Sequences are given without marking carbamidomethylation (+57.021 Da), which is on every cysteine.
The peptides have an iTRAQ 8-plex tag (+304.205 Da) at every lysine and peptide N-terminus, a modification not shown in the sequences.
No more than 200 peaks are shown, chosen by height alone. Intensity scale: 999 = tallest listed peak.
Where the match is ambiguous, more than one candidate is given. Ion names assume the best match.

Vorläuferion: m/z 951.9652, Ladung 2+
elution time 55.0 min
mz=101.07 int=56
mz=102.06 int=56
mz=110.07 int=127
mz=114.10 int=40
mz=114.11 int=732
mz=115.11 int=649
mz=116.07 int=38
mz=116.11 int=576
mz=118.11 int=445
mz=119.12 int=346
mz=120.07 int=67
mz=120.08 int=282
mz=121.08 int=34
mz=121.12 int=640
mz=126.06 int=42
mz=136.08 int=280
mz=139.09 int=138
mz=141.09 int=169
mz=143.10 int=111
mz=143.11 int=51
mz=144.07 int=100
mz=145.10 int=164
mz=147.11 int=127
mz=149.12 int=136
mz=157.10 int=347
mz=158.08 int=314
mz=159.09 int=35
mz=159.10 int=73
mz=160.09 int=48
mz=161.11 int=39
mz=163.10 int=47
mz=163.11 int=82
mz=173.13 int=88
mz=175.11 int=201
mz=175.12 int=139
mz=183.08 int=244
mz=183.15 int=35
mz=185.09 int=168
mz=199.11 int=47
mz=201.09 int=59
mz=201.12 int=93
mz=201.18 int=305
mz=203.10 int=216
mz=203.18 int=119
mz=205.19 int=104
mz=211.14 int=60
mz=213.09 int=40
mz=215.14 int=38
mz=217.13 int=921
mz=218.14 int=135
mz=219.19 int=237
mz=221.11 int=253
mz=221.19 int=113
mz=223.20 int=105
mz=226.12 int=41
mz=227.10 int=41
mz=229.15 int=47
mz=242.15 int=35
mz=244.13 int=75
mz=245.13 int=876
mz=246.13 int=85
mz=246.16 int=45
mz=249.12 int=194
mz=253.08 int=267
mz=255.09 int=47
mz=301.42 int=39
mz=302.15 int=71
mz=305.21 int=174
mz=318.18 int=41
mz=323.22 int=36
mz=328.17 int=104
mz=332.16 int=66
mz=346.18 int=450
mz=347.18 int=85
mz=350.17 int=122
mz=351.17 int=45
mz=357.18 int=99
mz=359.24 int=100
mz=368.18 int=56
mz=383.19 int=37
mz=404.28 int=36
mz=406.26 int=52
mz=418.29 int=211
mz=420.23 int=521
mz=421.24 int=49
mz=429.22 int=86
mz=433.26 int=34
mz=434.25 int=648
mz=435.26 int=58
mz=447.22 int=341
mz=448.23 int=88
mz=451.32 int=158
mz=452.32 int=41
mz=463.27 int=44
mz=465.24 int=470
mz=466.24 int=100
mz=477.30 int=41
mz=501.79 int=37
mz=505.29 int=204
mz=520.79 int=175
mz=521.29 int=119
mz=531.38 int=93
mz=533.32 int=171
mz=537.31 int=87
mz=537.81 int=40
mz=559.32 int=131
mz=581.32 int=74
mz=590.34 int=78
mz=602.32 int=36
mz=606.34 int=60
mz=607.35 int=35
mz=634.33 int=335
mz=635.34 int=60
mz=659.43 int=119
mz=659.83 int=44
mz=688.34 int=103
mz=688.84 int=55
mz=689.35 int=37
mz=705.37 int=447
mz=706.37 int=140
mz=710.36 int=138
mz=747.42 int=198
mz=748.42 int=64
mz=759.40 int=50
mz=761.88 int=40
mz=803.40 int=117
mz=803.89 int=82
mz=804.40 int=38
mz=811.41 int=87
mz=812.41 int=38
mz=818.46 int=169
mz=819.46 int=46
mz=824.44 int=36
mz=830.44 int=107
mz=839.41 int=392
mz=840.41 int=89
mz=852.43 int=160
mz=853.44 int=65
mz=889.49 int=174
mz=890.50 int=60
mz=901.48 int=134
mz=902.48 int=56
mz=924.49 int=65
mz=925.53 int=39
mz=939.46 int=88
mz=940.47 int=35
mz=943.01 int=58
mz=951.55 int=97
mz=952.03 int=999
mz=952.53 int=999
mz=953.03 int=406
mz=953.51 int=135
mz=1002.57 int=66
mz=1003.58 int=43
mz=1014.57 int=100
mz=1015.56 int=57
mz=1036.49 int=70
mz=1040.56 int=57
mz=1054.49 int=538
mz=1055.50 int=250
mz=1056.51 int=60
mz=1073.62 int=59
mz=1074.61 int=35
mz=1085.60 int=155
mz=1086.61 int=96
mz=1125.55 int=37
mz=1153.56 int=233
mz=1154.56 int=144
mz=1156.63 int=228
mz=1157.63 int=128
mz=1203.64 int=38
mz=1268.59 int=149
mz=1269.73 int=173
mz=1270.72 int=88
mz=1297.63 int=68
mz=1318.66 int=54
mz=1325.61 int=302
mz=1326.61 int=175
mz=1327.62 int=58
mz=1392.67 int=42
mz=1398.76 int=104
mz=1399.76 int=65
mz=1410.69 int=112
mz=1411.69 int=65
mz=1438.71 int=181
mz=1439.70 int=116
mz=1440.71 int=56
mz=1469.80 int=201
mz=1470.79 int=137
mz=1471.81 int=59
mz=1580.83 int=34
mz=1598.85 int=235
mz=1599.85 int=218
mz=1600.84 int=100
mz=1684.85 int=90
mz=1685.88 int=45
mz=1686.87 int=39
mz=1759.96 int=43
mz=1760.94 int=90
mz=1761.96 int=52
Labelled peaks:
221.11: y2 +TT
368.18: y3 +F
465.24: y4 +P
420.23: b1 +D
533.32: b2 +L
590.34: b3 +G
705.37: b4 +D
852.43: b5 +F
939.46: b6 +S
1054.49: b7 +D
1153.56: b8 +V
1268.59: b9 +D
1325.61: b10 +G
1438.71: b11 +L
102.06: y1-H2O
203.10: y2-H2O
350.17: y3-H2O
447.22: y4-H2O
1036.49: b7-H2O
824.44: a5
1410.69: a11
328.17: internal PFT-H2O
346.18: internal PFT
383.19: internal DGLP
305.21: cleaved tag
114.10: reporter ion
114.11: reporter ion
115.11: reporter ion
116.11: reporter ion
118.11: reporter ion
119.12: reporter ion
121.12: reporter ion
347.18: internal PFT 13C
351.17: y3-H2O 13C
421.24: b1 13C
448.23: y4-H2O 13C
466.24: y4 13C
706.37: b4 13C
853.44: b5 13C
940.47: b6 13C
1055.50: b7 13C
1056.51: b7 13C2
1154.56: b8 13C
1326.61: b10 13C
1327.62: b10 13C2
1411.69: a11 13C
1439.70: b11 13C
1440.71: b11 13C2
Candidate peptides:
1. DLGDFSDVDGLPFTT (0.99)
PTMs: only the fixed ones
Chemical formula: C78[13C]7H127N18[15N]O30
Error: -2.3 ppm
Cleavage: one end was not made by the enzyme
Stretches of unproven order: none

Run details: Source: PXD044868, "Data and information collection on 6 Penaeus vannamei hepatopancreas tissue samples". Sample from Penaeus vannamei. Hepatopancreas protein extraction, iTRAQ labelling of pooled subgroups (3 per group), LC-MS/MS on a Q Exactive HF. Recorded for this sample: material: hepatopancreas; treatment: white spot syndrome virus infection; time: 12 h post infection. enzyme=trypsin. Note that the instrument was Q Exactive HF.